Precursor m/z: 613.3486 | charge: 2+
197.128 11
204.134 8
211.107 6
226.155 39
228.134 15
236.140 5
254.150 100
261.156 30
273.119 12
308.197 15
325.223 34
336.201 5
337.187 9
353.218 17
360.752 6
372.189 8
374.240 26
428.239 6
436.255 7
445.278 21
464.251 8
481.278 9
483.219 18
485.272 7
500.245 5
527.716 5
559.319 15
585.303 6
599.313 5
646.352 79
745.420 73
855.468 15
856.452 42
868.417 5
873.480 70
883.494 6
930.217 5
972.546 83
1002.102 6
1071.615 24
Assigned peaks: y2+ = 204.134 | y3+ = 261.156 | y4+ = 374.240 | y5+ = 445.278 | y6+ = 559.319 | y7+ = 646.352 | y8+ = 745.420 | y9+ = 873.480 | y10+ = 972.546 | y11+ = 1071.615 | b3+ = 254.150 | b4+ = 353.218 | b5+ = 481.278 | y9-H2O+ = 855.468 | y9-NH3+ = 856.452 | y9-H2O++ = 428.239 | b3-H2O+ = 236.140 | b5-NH3+ = 464.251 | a3+ = 226.155 | a4+ = 325.223 | PV internal = 197.128 | VQ internal = 228.134 | SNA internal = 273.119 | VSNA internal = 372.189
Proposed peptide: GPVVQVSNALGGK (high, 99%)
Theoretical neutral mass: 1224.6826 Da | Protein: Carboxyl-terminal protease (prc, Q8KDJ6) | Neutral mass: 1224.683 Da

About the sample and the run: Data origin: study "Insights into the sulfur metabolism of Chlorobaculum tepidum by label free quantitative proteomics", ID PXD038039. Species sampled: Chlorobaculum tepidum TLS. Experimental condition: material: whole cell lysate; time: 20 hours post incubation. The digesting enzyme was trypsin. These are HCD spectra.